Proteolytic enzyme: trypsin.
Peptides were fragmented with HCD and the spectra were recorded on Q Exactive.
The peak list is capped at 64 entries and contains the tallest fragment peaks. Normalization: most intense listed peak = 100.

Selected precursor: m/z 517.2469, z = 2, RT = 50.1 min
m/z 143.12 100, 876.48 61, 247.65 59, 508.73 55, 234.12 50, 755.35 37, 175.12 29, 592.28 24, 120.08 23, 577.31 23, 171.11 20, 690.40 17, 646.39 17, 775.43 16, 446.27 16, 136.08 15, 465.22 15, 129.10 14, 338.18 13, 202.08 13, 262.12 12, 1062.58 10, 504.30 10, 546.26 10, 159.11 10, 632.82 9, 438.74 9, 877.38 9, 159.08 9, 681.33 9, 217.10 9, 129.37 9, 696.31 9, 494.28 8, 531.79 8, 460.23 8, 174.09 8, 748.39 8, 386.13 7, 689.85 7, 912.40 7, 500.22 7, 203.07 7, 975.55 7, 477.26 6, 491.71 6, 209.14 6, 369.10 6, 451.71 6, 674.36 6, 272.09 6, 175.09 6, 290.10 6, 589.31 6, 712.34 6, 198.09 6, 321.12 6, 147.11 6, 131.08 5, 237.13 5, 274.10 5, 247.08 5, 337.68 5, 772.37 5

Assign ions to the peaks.
175.12 -> y1; 338.18 -> y2; 494.28 -> y3; 772.37 -> y5; 460.23 -> y6++; 262.12 -> b2; 696.31 -> b5; 477.26 -> y3-NH3; 592.28 -> y4-NH3; 755.35 -> y5-NH3; 451.71 -> y6-NH3++; 234.12 -> a2; 508.73 -> parent-NH3++; 120.08 -> Imm-F; 136.08 -> Imm-Y

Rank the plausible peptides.
  NFYDRYR (firm, 99%)